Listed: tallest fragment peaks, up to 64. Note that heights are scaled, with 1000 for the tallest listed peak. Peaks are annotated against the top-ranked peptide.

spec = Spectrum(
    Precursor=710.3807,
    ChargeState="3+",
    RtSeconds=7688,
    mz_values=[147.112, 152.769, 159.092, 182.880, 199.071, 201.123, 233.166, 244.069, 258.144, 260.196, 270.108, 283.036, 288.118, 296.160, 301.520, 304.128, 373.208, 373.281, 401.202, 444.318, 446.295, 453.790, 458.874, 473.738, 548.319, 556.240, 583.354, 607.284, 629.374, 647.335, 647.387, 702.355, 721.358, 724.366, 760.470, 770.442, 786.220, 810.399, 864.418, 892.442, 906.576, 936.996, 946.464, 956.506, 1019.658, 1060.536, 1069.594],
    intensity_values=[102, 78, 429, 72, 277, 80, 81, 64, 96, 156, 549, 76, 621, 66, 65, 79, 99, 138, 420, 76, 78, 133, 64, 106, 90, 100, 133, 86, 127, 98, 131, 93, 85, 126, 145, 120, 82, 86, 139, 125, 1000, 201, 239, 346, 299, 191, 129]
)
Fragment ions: 147.112 y1 +K, 260.196 y2 +L, 373.281 y3 +L, 444.318 y4 +A, 770.442 y6 +YY, 956.506 y8 +GE, 1069.594 y9 +L, 258.144 b3 +SGL, 864.418 b8, 1060.536 b10 +PV
Proposed sequence: SGLSAERYPVLGEYYALLK
ID confidence: 99%
Close rivals: none found
Mods: none
Chemical formula: C99H153N23O29
Calculated mass: 2128.1205 Da
Precursor neutral mass: 2128.120 Da
Residues the ladder does not order: S1-L3, S4-Y8, P9-V10, G12-E13

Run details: Source organism: Sparus aurata. Experimental condition: material: liver; trial: overcrowding; time: 54 days. Digestion of the proteins employed trypsin. Mass spectrometer: Q Exactive.